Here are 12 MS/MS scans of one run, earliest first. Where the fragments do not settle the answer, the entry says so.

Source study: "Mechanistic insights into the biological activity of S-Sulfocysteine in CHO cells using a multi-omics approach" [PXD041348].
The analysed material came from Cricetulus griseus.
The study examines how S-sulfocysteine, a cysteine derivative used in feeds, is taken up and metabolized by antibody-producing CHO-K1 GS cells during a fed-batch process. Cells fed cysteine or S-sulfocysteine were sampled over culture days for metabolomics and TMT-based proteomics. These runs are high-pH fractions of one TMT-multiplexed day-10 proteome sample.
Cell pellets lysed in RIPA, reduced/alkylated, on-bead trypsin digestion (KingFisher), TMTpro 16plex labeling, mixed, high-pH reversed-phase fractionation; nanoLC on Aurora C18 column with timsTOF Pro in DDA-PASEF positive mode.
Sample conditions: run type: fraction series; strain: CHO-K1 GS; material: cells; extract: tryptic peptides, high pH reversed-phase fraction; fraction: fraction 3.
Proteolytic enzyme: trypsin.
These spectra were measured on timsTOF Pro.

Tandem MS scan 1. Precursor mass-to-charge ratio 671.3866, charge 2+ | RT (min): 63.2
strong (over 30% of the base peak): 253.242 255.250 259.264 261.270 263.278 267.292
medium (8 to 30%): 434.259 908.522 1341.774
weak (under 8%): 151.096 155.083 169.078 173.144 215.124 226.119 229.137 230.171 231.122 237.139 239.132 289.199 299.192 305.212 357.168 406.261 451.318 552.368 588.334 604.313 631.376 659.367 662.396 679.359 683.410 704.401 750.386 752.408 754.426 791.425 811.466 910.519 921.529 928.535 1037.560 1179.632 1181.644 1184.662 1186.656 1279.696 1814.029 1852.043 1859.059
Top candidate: [+304.2071]-EPGAMTK[+304.2071], 0.90
Formula: C46[13C]14H102N10[15N]4O17S; Calculated mass: 1340.7619 Da; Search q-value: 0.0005; Observed mass: 1340.759 Da
What each peak is: 406.261 = a1, 434.259 = b1, 451.318 = y1, 552.368 = y2, 588.334 = b3, 631.376 = a4, 659.367 = b4, 662.396 = parent-18^2, 683.410 = y3, 811.466 = y5, 908.522 = y6, 1341.774 = parent

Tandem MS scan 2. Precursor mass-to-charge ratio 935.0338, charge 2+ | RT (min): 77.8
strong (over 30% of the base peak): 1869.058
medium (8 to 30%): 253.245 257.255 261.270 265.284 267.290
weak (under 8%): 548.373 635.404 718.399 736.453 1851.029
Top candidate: [+304.2071]-VQDASLSQTSPK[+304.2071], 0.90
Formula: C68[13C]14H139N17[15N]4O27; Calculated mass: 1868.0500 Da; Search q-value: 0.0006; Observed mass: 1868.053 Da
What each peak is: 548.373 = y2, 635.404 = y3, 718.399 = b4, 736.453 = y4, 1869.058 = parent

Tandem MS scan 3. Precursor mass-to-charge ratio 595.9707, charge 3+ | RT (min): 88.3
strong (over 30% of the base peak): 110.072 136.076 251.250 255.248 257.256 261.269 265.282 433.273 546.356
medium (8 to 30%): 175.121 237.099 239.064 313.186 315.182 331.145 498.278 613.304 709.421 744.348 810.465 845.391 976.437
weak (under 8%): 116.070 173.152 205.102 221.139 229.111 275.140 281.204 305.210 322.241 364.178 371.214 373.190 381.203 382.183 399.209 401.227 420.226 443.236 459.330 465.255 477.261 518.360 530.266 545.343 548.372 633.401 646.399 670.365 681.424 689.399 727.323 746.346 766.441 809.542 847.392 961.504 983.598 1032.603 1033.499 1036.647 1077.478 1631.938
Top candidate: [+304.2071]-QLYTMTMDVHSR, 0.99
Formula: C70[13C]7H125N19[15N]2O23S2; Calculated mass: 1784.8874 Da; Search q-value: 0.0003; Observed mass: 1784.890 Da
What each peak is: 110.072 = imm H, 136.076 = imm Y, 175.121 = y1, 381.203 = y3-18, 382.183 = y3-17, 399.209 = y3, 433.273 = b1, 498.278 = y4, 518.360 = a2, 546.356 = b2, 613.304 = y5, 681.424 = a3, 709.421 = b3, 727.323 = y6-17, 744.348 = y6, 810.465 = b4, 845.391 = y7, 976.437 = y8, 1077.478 = y9

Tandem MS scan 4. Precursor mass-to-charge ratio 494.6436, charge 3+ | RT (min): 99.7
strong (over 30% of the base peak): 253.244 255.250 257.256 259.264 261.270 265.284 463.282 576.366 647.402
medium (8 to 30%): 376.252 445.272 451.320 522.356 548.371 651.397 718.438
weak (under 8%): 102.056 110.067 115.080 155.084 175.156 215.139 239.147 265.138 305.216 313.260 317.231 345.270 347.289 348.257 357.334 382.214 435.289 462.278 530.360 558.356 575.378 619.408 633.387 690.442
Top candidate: [+304.2071]-ASIAALEAK[+304.2071], 0.99
Formula: C54[13C]14H118N12[15N]4O19; Calculated mass: 1480.9110 Da; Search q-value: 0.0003; Observed mass: 1480.909 Da
What each peak is: 102.056 = imm E, 305.216 = intact tag, 348.257 = a1, 376.252 = b1, 435.289 = a2, 445.272 = b2-18, 451.320 = y1, 463.282 = b2, 522.356 = y2, 548.371 = a3, 558.356 = b3-18, 576.366 = b3, 619.408 = a4, 633.387 = y3-18, 647.402 = b4, 651.397 = y3, 690.442 = a5, 718.438 = b5

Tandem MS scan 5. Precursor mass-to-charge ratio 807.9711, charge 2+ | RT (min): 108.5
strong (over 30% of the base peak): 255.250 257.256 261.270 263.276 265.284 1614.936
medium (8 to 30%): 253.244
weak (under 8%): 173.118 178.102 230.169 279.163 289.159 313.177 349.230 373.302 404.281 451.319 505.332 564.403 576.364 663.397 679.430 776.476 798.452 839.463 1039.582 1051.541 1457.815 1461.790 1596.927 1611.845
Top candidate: [+304.2071]-VTASLC[+57.0215]DLK[+304.2071], 0.90
Formula: C58[13C]14H125N13[15N]4O21S; Calculated mass: 1613.9308 Da; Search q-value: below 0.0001; Observed mass: 1613.928 Da
What each peak is: 404.281 = b1, 451.319 = y1, 505.332 = b2, 564.403 = y2, 576.364 = b3, 663.397 = b4, 679.430 = y3, 776.476 = b5, 839.463 = y4, 1039.582 = y6, 1051.541 = b7, 1614.936 = parent

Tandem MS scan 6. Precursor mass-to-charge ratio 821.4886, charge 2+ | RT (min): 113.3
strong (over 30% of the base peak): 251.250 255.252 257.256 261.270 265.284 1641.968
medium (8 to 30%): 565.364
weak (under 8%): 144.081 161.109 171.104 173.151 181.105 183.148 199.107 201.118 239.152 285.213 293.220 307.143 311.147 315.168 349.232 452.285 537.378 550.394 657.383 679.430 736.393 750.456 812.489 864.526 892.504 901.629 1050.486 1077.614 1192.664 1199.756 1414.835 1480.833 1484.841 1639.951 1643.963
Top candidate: [+304.2071]-FLPTEAEVK[+304.2071], 0.90
Formula: C64[13C]14H126N12[15N]4O21; Calculated mass: 1640.9635 Da; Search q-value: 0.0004; Observed mass: 1640.963 Da
What each peak is: 452.285 = b1, 537.378 = a2, 550.394 = y2, 565.364 = b2, 679.430 = y3, 750.456 = y4, 812.489 = parent-18^2, 892.504 = b5, 1077.614 = y7, 1641.968 = parent

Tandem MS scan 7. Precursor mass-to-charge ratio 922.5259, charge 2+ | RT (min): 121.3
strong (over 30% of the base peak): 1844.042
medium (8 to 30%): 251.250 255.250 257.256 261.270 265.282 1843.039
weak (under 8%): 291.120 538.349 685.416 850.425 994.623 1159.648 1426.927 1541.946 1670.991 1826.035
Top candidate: [+42.0106]-MEDK[+304.2071]PLVFSK[+304.2071], 0.90
Formula: C72[13C]14H140N14[15N]4O23S; Calculated mass: 1843.0411 Da; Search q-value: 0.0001; Observed mass: 1843.037 Da
What each peak is: 538.349 = y2, 685.416 = y3, 850.425 = b4, 994.623 = y6, 1426.927 = y7, 1541.946 = y8, 1670.991 = y9, 1844.042 = parent

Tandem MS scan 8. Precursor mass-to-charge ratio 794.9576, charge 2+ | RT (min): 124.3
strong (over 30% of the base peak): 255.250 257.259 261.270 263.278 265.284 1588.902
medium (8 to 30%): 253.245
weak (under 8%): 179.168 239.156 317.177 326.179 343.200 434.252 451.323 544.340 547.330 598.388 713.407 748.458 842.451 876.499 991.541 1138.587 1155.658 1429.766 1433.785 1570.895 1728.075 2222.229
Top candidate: [+304.2071]-ELSLEDFK[+304.2071], 0.90
Formula: C60[13C]14H119N11[15N]4O22; Calculated mass: 1587.9005 Da; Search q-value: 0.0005; Observed mass: 1587.901 Da
What each peak is: 434.252 = b1, 451.323 = y1, 598.388 = y2, 713.407 = y3, 842.451 = y4, 876.499 = b5, 991.541 = b6, 1138.587 = b7, 1155.658 = y7, 1588.902 = parent

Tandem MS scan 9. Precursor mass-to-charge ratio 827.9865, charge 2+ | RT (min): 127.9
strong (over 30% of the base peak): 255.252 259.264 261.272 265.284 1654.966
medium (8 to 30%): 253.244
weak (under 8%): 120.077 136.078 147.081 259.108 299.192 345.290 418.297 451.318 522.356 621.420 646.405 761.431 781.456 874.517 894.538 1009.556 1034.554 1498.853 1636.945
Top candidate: [+304.2071]-ILDDIC[+57.0215]VAK[+304.2071], 0.90
Formula: C61[13C]14H129N13[15N]4O21S; Calculated mass: 1653.9621 Da; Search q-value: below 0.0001; Observed mass: 1653.958 Da
What each peak is: 418.297 = b1, 451.318 = y1, 522.356 = y2, 621.420 = y3, 646.405 = b3, 761.431 = b4, 781.456 = y4, 874.517 = b5, 894.538 = y5, 1009.556 = y6, 1034.554 = b6, 1654.966 = parent

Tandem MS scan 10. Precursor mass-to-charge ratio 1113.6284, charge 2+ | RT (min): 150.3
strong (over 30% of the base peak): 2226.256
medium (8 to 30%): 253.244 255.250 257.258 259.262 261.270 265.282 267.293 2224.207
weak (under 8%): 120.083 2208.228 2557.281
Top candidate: [+304.2071]-TPAGLQVLNDYLADK[+304.2071], 0.60
Observed mass: 2225.242 Da
What each peak is: 2226.256 = parent

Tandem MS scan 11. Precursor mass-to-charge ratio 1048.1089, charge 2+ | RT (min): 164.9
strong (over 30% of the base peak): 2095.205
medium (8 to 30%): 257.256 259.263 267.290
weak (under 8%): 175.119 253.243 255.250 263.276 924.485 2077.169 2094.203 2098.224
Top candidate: [+304.2071]-VGLLEELLPGQPEAVAR, 0.60
Observed mass: 2094.203 Da
What each peak is: 175.119 = y1, 924.485 = y9, 2095.205 = parent

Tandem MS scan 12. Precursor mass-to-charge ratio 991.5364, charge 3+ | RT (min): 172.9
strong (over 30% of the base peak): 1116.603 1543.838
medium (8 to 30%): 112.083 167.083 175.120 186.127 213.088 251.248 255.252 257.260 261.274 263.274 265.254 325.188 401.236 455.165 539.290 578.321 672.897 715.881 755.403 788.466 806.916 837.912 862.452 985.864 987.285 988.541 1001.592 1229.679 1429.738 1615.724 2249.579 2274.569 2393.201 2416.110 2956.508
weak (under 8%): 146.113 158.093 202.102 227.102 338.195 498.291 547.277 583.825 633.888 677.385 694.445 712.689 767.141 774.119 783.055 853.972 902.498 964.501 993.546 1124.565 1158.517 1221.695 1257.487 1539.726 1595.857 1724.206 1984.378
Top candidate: [+304.2071]-C[+57.0215]LPLNVDLLNSPDLLETTIGDVTR, 0.90
Formula: C123[13C]7H219N31[15N]2O43S; Calculated mass: 2971.5861 Da; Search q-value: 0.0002; Observed mass: 2971.587 Da
What each peak is: 158.093 = y1-17, 175.120 = y1, 547.277 = y5, 578.321 = b2, 788.466 = b4, 806.916 = y15-18^2, 862.452 = y8, 902.498 = b5, 985.864 = parent-17^3, 1001.592 = b6, 1116.603 = b7, 1229.679 = b8, 1429.738 = y13, 1543.838 = b11